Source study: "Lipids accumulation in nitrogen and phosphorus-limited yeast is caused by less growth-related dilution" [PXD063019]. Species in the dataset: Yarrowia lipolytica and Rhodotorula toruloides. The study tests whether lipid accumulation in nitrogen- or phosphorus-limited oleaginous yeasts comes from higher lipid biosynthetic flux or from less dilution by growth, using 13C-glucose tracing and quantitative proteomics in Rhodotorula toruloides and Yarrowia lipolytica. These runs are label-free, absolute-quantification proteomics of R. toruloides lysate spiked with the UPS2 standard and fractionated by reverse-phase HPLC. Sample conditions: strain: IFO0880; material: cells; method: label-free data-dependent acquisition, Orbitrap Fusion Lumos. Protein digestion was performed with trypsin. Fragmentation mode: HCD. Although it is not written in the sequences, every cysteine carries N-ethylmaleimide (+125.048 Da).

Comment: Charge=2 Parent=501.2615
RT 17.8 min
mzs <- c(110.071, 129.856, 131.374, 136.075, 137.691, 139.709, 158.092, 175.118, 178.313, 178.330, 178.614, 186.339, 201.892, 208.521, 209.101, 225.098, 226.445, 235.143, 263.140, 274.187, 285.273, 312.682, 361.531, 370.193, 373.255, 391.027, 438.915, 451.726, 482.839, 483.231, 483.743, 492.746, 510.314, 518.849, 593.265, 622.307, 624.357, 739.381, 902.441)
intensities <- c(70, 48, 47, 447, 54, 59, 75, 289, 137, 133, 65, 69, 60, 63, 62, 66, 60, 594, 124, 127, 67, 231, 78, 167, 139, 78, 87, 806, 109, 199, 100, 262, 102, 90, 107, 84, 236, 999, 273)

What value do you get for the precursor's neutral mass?
Take the m/z, subtract 1.00728, multiply what remains by 2, and you get 1000.508 Da.

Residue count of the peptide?
Peptide length = 8 residues.

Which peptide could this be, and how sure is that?
VYDNHVVR (very strong)

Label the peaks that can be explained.
175.118 y1; 274.187 y2; 373.255 y3; 510.314 y4; 624.357 y5; 312.682 y5^2+; 739.381 y6; 370.193 y6^2+; 902.441 y7; 451.726 y7^2+; 263.140 b2; 158.092 y1-NH3; 235.143 a2; 492.746 parent-NH3^2+; 110.071 immonium H; 136.075 immonium Y

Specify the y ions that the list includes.
y1, y2, y3, y4, y5, y6 and y7.

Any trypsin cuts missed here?
No.

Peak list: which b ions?
b2.

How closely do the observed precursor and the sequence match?
By calculation the m/z is 501.2618, which means an error of -0.6 ppm.